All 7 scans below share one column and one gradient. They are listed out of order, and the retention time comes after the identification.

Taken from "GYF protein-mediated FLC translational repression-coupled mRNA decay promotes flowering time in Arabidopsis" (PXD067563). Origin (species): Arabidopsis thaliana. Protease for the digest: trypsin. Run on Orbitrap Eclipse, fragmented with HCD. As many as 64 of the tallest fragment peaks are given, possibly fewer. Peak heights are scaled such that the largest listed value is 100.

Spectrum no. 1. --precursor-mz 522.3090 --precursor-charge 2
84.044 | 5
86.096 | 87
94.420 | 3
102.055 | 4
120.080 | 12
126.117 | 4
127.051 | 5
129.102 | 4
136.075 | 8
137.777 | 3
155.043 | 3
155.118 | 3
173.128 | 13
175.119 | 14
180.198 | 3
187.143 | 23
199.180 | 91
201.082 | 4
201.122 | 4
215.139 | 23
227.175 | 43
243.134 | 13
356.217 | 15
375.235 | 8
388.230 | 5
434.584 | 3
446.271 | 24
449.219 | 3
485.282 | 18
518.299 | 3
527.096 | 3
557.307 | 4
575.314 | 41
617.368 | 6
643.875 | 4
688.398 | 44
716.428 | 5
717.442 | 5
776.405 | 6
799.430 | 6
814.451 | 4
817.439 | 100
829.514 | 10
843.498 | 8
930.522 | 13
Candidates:
1) LLEIEATVR - firm
Annotated peaks:
84.044 | 5 Imm-E-H2O
86.096 | 87 Imm-L/I
94.420 | 3 unknown
102.055 | 4 Imm-E
120.080 | 12 unknown
126.117 | 4 unknown
127.051 | 5 unknown
129.102 | 4 unknown
136.075 | 8 unknown
137.777 | 3 unknown
155.043 | 3 unknown
155.118 | 3 unknown
173.128 | 13 int. TV-CO
175.119 | 14 y1
180.198 | 3 unknown
187.143 | 23 unknown
199.180 | 91 a2
201.082 | 4 unknown
201.122 | 4 int. TV
215.139 | 23 int. LE-CO
227.175 | 43 b2
243.134 | 13 int. LE
356.217 | 15 b3
375.235 | 8 y3
388.230 | 5 unknown
434.584 | 3 unknown
446.271 | 24 y4
449.219 | 3 unknown
485.282 | 18 unknown
518.299 | 3 unknown
527.096 | 3 unknown
557.307 | 4 y5-H2O
575.314 | 41 y5
617.368 | 6 unknown
643.875 | 4 unknown
688.398 | 44 y6
716.428 | 5 unknown
717.442 | 5 unknown
776.405 | 6 unknown
799.430 | 6 y7-H2O
814.451 | 4 unknown
817.439 | 100 y7
829.514 | 10 unknown
843.498 | 8 unknown
930.522 | 13 y8
tR = 44.1 min

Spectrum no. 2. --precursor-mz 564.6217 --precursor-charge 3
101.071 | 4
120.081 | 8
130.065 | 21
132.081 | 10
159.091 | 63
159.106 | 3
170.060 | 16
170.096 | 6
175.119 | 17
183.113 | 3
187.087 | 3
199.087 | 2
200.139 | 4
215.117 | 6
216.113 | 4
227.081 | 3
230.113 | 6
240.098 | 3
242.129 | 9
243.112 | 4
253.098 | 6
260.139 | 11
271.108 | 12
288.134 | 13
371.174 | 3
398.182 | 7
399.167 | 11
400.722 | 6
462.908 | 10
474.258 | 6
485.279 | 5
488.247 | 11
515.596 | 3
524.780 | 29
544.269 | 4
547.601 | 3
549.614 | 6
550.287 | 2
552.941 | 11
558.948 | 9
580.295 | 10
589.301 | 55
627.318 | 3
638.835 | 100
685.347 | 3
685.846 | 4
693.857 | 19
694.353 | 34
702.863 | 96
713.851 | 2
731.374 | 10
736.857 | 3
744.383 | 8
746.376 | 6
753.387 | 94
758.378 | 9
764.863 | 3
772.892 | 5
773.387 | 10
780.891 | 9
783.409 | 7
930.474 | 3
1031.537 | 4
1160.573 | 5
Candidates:
1) WTQVETFGVRPSER - firm
Annotated peaks:
101.071 | 4 Imm-Q
120.081 | 8 Imm-F
130.065 | 21 unknown
132.081 | 10 unknown
159.091 | 63 Imm-W
159.106 | 3 unknown
170.060 | 16 unknown
170.096 | 6 unknown
175.119 | 17 y1
183.113 | 3 unknown
187.087 | 3 unknown
199.087 | 2 unknown
200.139 | 4 unknown
215.117 | 6 unknown
216.113 | 4 unknown
227.081 | 3 unknown
230.113 | 6 int. TQ
240.098 | 3 unknown
242.129 | 9 unknown
243.112 | 4 unknown
253.098 | 6 unknown
260.139 | 11 a2
271.108 | 12 unknown
288.134 | 13 b2
371.174 | 3 unknown
398.182 | 7 b3-H2O
399.167 | 11 b3-NH3
400.722 | 6 y7²⁺
462.908 | 10 unknown
474.258 | 6 y8²⁺
485.279 | 5 unknown
488.247 | 11 y4
515.596 | 3 unknown
524.780 | 29 y9²⁺
544.269 | 4 unknown
547.601 | 3 unknown
549.614 | 6 unknown
550.287 | 2 unknown
552.941 | 11 unknown
558.948 | 9 parent-NH3³⁺
580.295 | 10 y10-H2O²⁺
589.301 | 55 y10²⁺
627.318 | 3 y5-NH3
638.835 | 100 y11²⁺
685.347 | 3 unknown
685.846 | 4 b12-H2O²⁺
693.857 | 19 y12-H2O²⁺
694.353 | 34 y12-NH3²⁺
702.863 | 96 y12²⁺
713.851 | 2 unknown
731.374 | 10 unknown
736.857 | 3 unknown
744.383 | 8 y13-H2O²⁺
746.376 | 6 unknown
753.387 | 94 y13²⁺
758.378 | 9 unknown
764.863 | 3 unknown
772.892 | 5 unknown
773.387 | 10 unknown
780.891 | 9 unknown
783.409 | 7 y7-NH3
930.474 | 3 y8-NH3
1031.537 | 4 unknown
1160.573 | 5 y10-NH3
tR = 39.8 min

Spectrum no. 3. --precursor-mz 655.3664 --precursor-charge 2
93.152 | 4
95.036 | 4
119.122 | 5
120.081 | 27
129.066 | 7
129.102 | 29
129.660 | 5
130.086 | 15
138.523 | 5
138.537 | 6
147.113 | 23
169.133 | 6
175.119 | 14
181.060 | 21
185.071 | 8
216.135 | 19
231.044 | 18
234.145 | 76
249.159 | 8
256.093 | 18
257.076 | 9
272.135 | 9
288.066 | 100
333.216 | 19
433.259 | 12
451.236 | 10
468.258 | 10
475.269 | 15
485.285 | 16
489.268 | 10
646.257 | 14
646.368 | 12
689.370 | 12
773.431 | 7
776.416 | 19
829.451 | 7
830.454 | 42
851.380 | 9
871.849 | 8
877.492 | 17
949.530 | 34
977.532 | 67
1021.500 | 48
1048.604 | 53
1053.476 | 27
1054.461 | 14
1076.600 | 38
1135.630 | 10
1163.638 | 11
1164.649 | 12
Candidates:
1) LYRPGSVGFVSK - firm
Annotated peaks:
93.152 | 4 unknown
95.036 | 4 unknown
119.122 | 5 unknown
120.081 | 27 Imm-F
129.066 | 7 unknown
129.102 | 29 y1-H2O
129.660 | 5 unknown
130.086 | 15 y1-NH3
138.523 | 5 unknown
138.537 | 6 unknown
147.113 | 23 y1
169.133 | 6 unknown
175.119 | 14 unknown
181.060 | 21 unknown
185.071 | 8 unknown
216.135 | 19 y2-H2O
231.044 | 18 unknown
234.145 | 76 y2
249.159 | 8 a2
256.093 | 18 unknown
257.076 | 9 unknown
272.135 | 9 unknown
288.066 | 100 unknown
333.216 | 19 y3
433.259 | 12 b3
451.236 | 10 unknown
468.258 | 10 unknown
475.269 | 15 unknown
485.285 | 16 unknown
489.268 | 10 b9²⁺
646.257 | 14 unknown
646.368 | 12 parent-H2O²⁺
689.370 | 12 unknown
773.431 | 7 b7
776.416 | 19 unknown
829.451 | 7 unknown
830.454 | 42 b8
851.380 | 9 unknown
871.849 | 8 unknown
877.492 | 17 y9
949.530 | 34 a9
977.532 | 67 b9
1021.500 | 48 unknown
1048.604 | 53 a10
1053.476 | 27 unknown
1054.461 | 14 unknown
1076.600 | 38 b10
1135.630 | 10 a11
1163.638 | 11 b11
1164.649 | 12 b11 isotope
tR = 33.3 min

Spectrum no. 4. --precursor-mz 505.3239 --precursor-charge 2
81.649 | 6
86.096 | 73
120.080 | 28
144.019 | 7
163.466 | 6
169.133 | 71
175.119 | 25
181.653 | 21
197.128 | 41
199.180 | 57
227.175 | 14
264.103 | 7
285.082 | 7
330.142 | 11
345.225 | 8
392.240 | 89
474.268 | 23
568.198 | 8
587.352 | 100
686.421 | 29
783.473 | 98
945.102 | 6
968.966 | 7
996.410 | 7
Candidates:
1) LLPVLEAVR - firm
Annotated peaks:
81.649 | 6 unknown
86.096 | 73 Imm-L/I
120.080 | 28 unknown
144.019 | 7 unknown
163.466 | 6 unknown
169.133 | 71 int. PV-CO
175.119 | 25 y1
181.653 | 21 unknown
197.128 | 41 int. PV
199.180 | 57 a2
227.175 | 14 b2
264.103 | 7 unknown
285.082 | 7 unknown
330.142 | 11 unknown
345.225 | 8 y3
392.240 | 89 y7²⁺
474.268 | 23 y4
568.198 | 8 unknown
587.352 | 100 y5
686.421 | 29 y6
783.473 | 98 y7
945.102 | 6 unknown
968.966 | 7 unknown
996.410 | 7 unknown
tR = 59.1 min

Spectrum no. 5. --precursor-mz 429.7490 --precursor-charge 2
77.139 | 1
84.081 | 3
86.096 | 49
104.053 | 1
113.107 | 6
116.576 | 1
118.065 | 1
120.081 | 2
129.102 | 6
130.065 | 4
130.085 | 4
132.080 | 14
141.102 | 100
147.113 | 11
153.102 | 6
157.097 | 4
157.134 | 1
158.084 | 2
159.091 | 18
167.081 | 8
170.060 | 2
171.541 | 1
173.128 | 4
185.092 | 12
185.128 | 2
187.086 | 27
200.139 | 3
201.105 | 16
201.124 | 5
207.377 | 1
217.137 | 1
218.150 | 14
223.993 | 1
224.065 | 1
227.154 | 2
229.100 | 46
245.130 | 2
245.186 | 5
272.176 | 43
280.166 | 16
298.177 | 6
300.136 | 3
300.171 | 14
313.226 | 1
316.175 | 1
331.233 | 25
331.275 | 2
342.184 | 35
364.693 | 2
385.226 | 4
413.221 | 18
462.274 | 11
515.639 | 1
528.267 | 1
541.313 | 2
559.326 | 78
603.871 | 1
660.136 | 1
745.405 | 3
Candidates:
1) LWPMLAK - firm
Annotated peaks:
77.139 | 1 unknown
84.081 | 3 Imm-K-NH3
86.096 | 49 Imm-L/I
104.053 | 1 Imm-M
113.107 | 6 unknown
116.576 | 1 unknown
118.065 | 1 unknown
120.081 | 2 unknown
129.102 | 6 y1-H2O
130.065 | 4 unknown
130.085 | 4 y1-NH3
132.080 | 14 unknown
141.102 | 100 unknown
147.113 | 11 y1
153.102 | 6 unknown
157.097 | 4 unknown
157.134 | 1 int. LA-CO
158.084 | 2 unknown
159.091 | 18 Imm-W
167.081 | 8 unknown
170.060 | 2 unknown
171.541 | 1 unknown
173.128 | 4 unknown
185.092 | 12 unknown
185.128 | 2 int. LA
187.086 | 27 unknown
200.139 | 3 y2-H2O
201.105 | 16 int. PM-CO
201.124 | 5 y2-NH3
207.377 | 1 unknown
217.137 | 1 int. ML-CO
218.150 | 14 y2
223.993 | 1 unknown
224.065 | 1 unknown
227.154 | 2 unknown
229.100 | 46 int. PM
245.130 | 2 int. ML
245.186 | 5 unknown
272.176 | 43 a2
280.166 | 16 y5²⁺
298.177 | 6 unknown
300.136 | 3 unknown
300.171 | 14 b2
313.226 | 1 y3-H2O
316.175 | 1 unknown
331.233 | 25 y3
331.275 | 2 unknown
342.184 | 35 int. PML
364.693 | 2 y6-NH3²⁺
385.226 | 4 unknown
413.221 | 18 int. PMLA
462.274 | 11 y4
515.639 | 1 unknown
528.267 | 1 b4
541.313 | 2 unknown
559.326 | 78 y5
603.871 | 1 unknown
660.136 | 1 unknown
745.405 | 3 y6
tR = 52.4 min

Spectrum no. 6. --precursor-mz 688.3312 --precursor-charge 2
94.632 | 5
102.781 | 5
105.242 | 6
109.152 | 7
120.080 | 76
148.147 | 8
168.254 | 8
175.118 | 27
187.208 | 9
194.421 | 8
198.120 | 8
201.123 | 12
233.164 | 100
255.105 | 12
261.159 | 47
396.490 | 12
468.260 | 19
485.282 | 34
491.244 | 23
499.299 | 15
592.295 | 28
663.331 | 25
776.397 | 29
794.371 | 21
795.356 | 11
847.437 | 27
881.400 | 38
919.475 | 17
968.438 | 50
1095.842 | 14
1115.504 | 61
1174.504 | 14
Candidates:
1) LFFSSMATGTGEK - firm
Annotated peaks:
94.632 | 5 unknown
102.781 | 5 unknown
105.242 | 6 unknown
109.152 | 7 unknown
120.080 | 76 Imm-F
148.147 | 8 unknown
168.254 | 8 unknown
175.118 | 27 unknown
187.208 | 9 unknown
194.421 | 8 unknown
198.120 | 8 unknown
201.123 | 12 unknown
233.164 | 100 a2
255.105 | 12 unknown
261.159 | 47 b2
396.490 | 12 unknown
468.260 | 19 unknown
485.282 | 34 unknown
491.244 | 23 y5
499.299 | 15 unknown
592.295 | 28 y6
663.331 | 25 y7
776.397 | 29 unknown
794.371 | 21 y8
795.356 | 11 unknown
847.437 | 27 unknown
881.400 | 38 y9
919.475 | 17 unknown
968.438 | 50 y10
1095.842 | 14 unknown
1115.504 | 61 y11
1174.504 | 14 unknown
tR = 50.6 min

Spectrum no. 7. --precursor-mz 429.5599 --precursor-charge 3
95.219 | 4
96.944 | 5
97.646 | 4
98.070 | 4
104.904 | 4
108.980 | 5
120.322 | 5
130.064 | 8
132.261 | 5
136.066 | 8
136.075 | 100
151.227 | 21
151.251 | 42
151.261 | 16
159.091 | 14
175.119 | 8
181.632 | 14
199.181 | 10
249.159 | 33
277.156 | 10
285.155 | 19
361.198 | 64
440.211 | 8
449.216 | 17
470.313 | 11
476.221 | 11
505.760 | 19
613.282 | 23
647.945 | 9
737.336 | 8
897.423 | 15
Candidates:
1) YLLGNLHDWR - firm
Annotated peaks:
95.219 | 4 unknown
96.944 | 5 unknown
97.646 | 4 unknown
98.070 | 4 unknown
104.904 | 4 unknown
108.980 | 5 unknown
120.322 | 5 unknown
130.064 | 8 unknown
132.261 | 5 unknown
136.066 | 8 unknown
136.075 | 100 Imm-Y
151.227 | 21 unknown
151.251 | 42 unknown
151.261 | 16 unknown
159.091 | 14 Imm-W
175.119 | 8 y1
181.632 | 14 unknown
199.181 | 10 unknown
249.159 | 33 a2
277.156 | 10 b2
285.155 | 19 int. LGN
361.198 | 64 y2
440.211 | 8 y7-H2O²⁺
449.216 | 17 y7²⁺
470.313 | 11 unknown
476.221 | 11 y3
505.760 | 19 y8²⁺
613.282 | 23 y4
647.945 | 9 unknown
737.336 | 8 unknown
897.423 | 15 y7
tR = 50.5 min